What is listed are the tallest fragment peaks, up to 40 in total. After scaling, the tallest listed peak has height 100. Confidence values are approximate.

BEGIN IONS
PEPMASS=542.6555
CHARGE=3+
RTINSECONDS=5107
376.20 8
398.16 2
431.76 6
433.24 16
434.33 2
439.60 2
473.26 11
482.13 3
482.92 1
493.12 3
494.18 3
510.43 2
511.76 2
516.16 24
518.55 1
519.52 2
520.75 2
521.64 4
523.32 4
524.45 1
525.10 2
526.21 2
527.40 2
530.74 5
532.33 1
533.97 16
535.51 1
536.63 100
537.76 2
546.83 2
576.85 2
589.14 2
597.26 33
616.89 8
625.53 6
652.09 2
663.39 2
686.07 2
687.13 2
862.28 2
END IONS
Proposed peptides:
1. (tmt)-ATILYATETGK(tmt), 0.99
Bond coverage: 4 of 10 | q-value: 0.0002 | Source protein: Nitric oxide synthase 1 (Nos1, Q9Z0J4) | Location: 755-765
Peak identities: 376.20 (y1) | 431.76 (b6 2+) | 433.24 (y2) | 434.33 (y2 isotope) | 473.26 (b7-H2O 2+) | 516.16 (y3-H2O) | 536.63 (precursor-H2O 3+) | 546.83 (b8 2+) | 597.26 (b9 2+) | 616.89 (b10-H2O 2+)

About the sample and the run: The sample comes from Mus musculus. Digestion protease: trypsin. Fragmentation method: CID. Fragment tolerance: 0.5 m/z.